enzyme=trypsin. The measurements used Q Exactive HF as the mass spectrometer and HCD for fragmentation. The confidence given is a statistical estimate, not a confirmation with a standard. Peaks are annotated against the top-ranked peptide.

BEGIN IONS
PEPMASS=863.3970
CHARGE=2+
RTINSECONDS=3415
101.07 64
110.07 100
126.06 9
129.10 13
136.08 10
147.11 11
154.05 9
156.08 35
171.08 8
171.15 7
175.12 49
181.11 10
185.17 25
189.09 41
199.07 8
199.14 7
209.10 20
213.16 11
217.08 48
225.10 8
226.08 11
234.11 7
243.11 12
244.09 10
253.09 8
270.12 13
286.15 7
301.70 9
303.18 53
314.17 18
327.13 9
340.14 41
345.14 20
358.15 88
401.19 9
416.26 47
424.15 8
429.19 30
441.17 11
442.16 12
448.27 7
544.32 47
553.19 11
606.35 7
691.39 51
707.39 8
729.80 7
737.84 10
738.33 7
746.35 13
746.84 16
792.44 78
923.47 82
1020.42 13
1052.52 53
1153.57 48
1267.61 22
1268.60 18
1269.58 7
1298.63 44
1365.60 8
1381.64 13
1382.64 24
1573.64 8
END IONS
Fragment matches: 175.12 = y1 +R | 303.18 = y2 +Q | 416.26 = y3 +I | 544.32 = y4 +Q | 691.39 = y5 +F | 792.44 = y6 +T | 923.47 = y7 +M | 1052.52 = y8 +E | 1153.57 = y9 +T | 1267.61 = y10 +N | 1381.64 = y11 +N | 217.08 = b2 +SE | 345.14 = b3 +Q | 286.15 = y2-NH3 | 746.35 = y12-H2O²⁺ | 746.84 = y12-NH3²⁺ | 199.07 = b2-H2O | 327.13 = b3-H2O | 441.17 = b4-H2O | 442.16 = b4-NH3 | 189.09 = a2 | 243.11 = int. QN | 101.07 = imm(Q)
Peptide call: SEQNNTEMTFQIQR
ID confidence: confident, 99%
Formula: C70H112N22O27S; Mass error: +0.4 ppm; Matched intensity: 53%; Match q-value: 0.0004; Precursor neutral mass: 1724.779 Da